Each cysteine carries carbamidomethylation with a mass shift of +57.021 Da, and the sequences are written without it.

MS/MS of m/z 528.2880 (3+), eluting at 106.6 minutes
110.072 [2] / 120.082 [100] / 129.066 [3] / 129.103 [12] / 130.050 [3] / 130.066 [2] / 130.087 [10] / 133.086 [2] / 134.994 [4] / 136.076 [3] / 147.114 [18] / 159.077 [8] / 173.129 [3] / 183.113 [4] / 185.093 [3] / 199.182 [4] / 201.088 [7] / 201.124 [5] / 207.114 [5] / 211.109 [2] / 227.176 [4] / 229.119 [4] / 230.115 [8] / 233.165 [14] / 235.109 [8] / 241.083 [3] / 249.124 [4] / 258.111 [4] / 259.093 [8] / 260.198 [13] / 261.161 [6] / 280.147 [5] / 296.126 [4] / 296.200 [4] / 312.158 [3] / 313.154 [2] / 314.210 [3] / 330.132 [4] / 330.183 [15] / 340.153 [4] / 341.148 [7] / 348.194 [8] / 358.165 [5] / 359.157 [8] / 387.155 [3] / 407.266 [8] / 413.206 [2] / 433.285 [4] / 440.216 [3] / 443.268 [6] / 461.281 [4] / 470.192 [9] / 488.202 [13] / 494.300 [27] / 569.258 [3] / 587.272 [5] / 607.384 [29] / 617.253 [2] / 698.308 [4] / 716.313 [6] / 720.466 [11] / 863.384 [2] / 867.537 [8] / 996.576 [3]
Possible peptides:
1. TGAEEVEFLLSFIK: 0.99
Molecular formula: C74H115N15O23
Theoretical neutral mass: 1581.8290 Da
Backbone bonds with an ion: 12 of 13
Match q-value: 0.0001
Taxon: Kuenenia stuttgartiensis
Observed mass: 1581.842 Da
Assigned peaks: 120.082 is imm F | 607.384 is y(5) | 494.300 is y(4) | 147.114 is y(1) | 330.183 is internal LSF-H2O | 233.165 is internal FL-CO | 488.202 is b(5) | 260.198 is y(2) | 129.103 is y(1)-H2O | 720.466 is y(6) | 130.087 is y(1)-NH3 | 470.192 is b(5)-H2O | 359.157 is b(4) | 348.194 is internal LSF | 407.266 is y(3) | 867.537 is y(7) | 235.109 is internal SF | 159.077 is b(2) | 230.115 is b(3) | 259.093 is internal EE | 341.148 is b(4)-H2O | 201.088 is internal AE | 261.161 is internal FL | 716.313 is b(7) | 207.114 is internal SF-CO | 587.272 is b(6) | 201.124 is internal LS | 358.165 is internal EEV | 183.113 is internal LS-H2O | 258.111 is internal GAE | 330.132 is internal AEE | 698.308 is b(7)-H2O | 199.182 is internal LL-CO | 461.281 is internal FLLS | 340.153 is internal EEV-H2O | 229.119 is internal EV | 296.200 is internal LLS-H2O | 227.176 is internal LL | 569.258 is b(6)-H2O | 314.210 is internal LLS | 129.066 is internal GA | 387.155 is internal GAEE | 996.576 is y(8) | 241.083 is internal EE-H2O | 173.129 is internal LS-CO | 211.109 is internal EV-H2O | 863.384 is b(8)

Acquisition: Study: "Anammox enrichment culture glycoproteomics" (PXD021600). The study covers Candidatus Kuenenia stuttgartensis and Candidatus Brocadia sapporoensis. The sample: material: enrichment culture biomass. Digestion of the proteins employed trypsin. The mass spectrometer used was Q Exactive, with HCD as the fragmentation method.